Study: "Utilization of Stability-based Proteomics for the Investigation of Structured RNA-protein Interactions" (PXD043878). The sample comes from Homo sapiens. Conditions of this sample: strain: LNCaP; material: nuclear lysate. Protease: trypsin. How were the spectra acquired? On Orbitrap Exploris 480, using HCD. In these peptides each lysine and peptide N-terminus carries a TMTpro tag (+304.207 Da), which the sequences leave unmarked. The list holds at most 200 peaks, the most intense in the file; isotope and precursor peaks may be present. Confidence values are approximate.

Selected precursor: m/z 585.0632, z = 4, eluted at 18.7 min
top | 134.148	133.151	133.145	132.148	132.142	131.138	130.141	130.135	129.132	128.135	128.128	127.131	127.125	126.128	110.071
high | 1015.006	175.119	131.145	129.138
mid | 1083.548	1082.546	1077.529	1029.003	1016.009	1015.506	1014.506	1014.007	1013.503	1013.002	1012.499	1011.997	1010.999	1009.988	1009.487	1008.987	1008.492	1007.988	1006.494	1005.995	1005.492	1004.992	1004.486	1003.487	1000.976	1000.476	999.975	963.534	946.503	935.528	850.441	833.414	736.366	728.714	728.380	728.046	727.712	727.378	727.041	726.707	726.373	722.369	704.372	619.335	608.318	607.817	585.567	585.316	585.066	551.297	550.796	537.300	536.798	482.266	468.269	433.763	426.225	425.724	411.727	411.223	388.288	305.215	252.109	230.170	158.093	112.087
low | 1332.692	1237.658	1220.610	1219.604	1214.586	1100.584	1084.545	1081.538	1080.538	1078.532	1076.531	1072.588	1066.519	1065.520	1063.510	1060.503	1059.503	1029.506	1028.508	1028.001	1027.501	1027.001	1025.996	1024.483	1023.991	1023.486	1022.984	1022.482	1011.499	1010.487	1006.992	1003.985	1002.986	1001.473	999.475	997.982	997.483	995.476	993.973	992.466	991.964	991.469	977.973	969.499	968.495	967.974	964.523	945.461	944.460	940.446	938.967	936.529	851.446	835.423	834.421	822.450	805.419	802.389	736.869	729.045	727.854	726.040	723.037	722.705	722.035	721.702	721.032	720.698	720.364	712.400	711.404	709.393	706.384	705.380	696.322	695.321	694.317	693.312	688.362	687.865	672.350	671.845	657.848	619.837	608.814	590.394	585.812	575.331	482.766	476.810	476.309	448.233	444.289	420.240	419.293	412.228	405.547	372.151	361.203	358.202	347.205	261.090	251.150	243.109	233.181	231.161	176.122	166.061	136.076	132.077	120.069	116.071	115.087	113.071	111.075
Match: RMEELHNQEMQKR (confident)
PTMs: only the fixed ones; Mass error: -4.3 ppm; Cleavages seen: 9 of 12; Species: Homo sapiens
Ions assigned: 110.071 imm. H, 111.075 imm. H 13C, 112.087 imm. R-17, 126.128 tag reporter, 127.125 tag reporter, 127.131 tag reporter, 128.128 tag reporter, 128.135 tag reporter, 129.132 tag reporter, 129.138 tag reporter, 130.135 tag reporter, 130.141 tag reporter, 131.138 tag reporter, 131.145 tag reporter, 132.142 tag reporter, 132.148 tag reporter, 133.145 tag reporter, 133.151 tag reporter, 134.148 tag reporter, 158.093 y(1)-17, 175.119 y(1), 176.122 y(1) 13C, 231.161 b(1)(2+), 243.109 NQ internal, 251.150 LH internal, 252.109 HN internal, 261.090 ME internal, 305.215 whole tag, 361.203 b(3)(2+), 372.151 NQE internal, 405.547 b(7)(3+), 425.724 b(4)(2+), 426.225 b(4)(2+) 13C, 433.763 y(4)(2+), 448.233 b(8)(3+), 482.266 b(5)(2+), 482.766 b(5)(2+) 13C, 550.796 b(6)(2+), 551.297 b(6)(2+) 13C, 575.331 b(2)-17, 585.066 precursor(4+), 585.316 precursor(4+) 13C, 585.567 precursor(4+) 13C2, 590.394 y(2)-17, 607.817 b(7)(2+), 608.318 b(7)(2+) 13C, 608.814 b(7)(2+) 13C2, 619.335 y(7)(2+), 619.837 y(7)(2+) 13C, 671.845 b(8)(2+), 672.350 b(8)(2+) 13C, 687.865 y(8)(2+), 688.362 y(8)(2+) 13C, 704.372 b(3)-17, 705.380 b(3)-17 13C, 727.854 b(9)-17(2+), 736.366 b(9)(2+), 736.869 b(9)(2+) 13C, 822.450 a(4), 833.414 b(4)-17, 834.421 b(4)-17 13C, 835.423 b(4)-17 13C2, 850.441 b(4), 851.446 b(4) 13C, 935.528 a(5), 936.529 a(5) 13C, 938.967 y(12)(2+), 946.503 b(5)-17, 963.534 b(5), 1072.588 a(6), 1083.548 b(6)-17, 1084.545 b(6)-17 13C, 1100.584 b(6), 1237.658 y(7)